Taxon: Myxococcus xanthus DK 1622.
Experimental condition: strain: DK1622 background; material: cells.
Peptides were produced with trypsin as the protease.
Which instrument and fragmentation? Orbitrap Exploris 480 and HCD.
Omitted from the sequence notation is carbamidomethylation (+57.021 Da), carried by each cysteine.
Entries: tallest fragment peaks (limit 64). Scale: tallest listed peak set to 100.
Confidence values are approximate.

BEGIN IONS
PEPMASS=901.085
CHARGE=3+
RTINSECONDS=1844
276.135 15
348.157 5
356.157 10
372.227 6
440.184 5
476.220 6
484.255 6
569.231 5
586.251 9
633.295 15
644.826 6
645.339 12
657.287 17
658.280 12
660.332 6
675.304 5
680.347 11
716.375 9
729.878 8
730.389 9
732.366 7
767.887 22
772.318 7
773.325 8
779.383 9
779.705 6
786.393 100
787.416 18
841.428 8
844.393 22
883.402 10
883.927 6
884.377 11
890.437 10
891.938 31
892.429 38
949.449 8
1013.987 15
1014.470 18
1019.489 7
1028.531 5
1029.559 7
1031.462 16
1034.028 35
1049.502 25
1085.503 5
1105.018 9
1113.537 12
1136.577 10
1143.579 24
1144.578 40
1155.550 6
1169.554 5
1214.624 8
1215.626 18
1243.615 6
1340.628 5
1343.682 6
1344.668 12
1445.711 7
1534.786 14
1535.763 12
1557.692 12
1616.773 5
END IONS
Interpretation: AEFQQAEDTFPAMVGNDKDFLATR
Assignment confidence: 90%
PTMs: none
Molecular formula: C118H177N31O40S
Calculated monoisotopic mass: 2700.2490 Da
Share of listed intensity explained: 25%
Backbone bonds with an ion: 9 of 23
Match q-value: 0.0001
From protein: Polyketide synthase type I (MXAN_3620, Q1D6B6)
Annotated peaks:
- 891.938: y_16++
- 1049.502: y_19++
- 767.887: y_14++
- 657.287: b_6-H2O
- 1013.987: y_18++
- 1534.786: y_14
- 1113.537: y_20++
- 658.280: b_6-NH3
- 1136.577: y_10
- 586.251: b_5-H2O
- 1105.018: y_20-NH3++
- 949.449: y_17++
- 841.428: y_15++
- 476.220: b_4
- 675.304: b_6
- 348.157: b_3